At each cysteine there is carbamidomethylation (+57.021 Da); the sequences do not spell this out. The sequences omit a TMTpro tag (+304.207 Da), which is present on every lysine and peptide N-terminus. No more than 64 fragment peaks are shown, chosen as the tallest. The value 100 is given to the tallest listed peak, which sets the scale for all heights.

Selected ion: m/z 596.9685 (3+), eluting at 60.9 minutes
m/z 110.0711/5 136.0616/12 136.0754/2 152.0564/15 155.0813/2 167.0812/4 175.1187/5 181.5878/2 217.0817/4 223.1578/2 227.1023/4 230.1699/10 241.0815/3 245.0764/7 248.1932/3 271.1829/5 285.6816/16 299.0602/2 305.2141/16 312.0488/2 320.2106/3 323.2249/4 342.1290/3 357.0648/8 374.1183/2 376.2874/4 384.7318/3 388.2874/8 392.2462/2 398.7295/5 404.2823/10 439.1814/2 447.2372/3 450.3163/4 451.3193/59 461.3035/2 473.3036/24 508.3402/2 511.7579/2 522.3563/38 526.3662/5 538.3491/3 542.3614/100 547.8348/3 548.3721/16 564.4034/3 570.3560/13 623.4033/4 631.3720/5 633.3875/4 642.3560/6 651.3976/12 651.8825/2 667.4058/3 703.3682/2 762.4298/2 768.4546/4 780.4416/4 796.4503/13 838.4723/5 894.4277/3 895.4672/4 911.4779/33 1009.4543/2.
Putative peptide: VS[Phospho]PPEDEEAK, probability 0.99
Monoisotopic mass: 1787.8840 Da
Precursor error: -0.2 ppm
Intensity explained: 47%
Bonds covered: 6 of 9
Protein: SURP and G-patch domain-containing protein 1 (Sugp1, Q8CH02)
Location: 251-260
Taxon: Mus musculus
Measured neutral mass: 1787.884 Da
Order not fixed by the main ion series: S2-E5
Assigned peaks:
int ED-CO	217.0817
int PE	227.1023
int ED	245.0764
whole tag	305.2141
int PED	342.1290
int EDE	374.1183
a1	376.2874
b1	404.2823
int PPED	439.1814
y1	451.3193
b2-H3PO4	473.3036
y2	522.3563
b3-H3PO4	570.3560
y3-H2O	633.3875
y3	651.3976
b4-H3PO4	667.4058
y4-H2O	762.4298
y4	780.4416
b5-H3PO4	796.4503
b5	894.4277
y5	895.4672
b6-H3PO4	911.4779
b6	1009.4543

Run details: The sample material stems from Mus musculus. Experimental condition: material: chondrocytes; extract: phosphopeptide enriched (Fe-NTA); fraction: 08. For digestion, trypsin was used. Run on Orbitrap Fusion Lumos.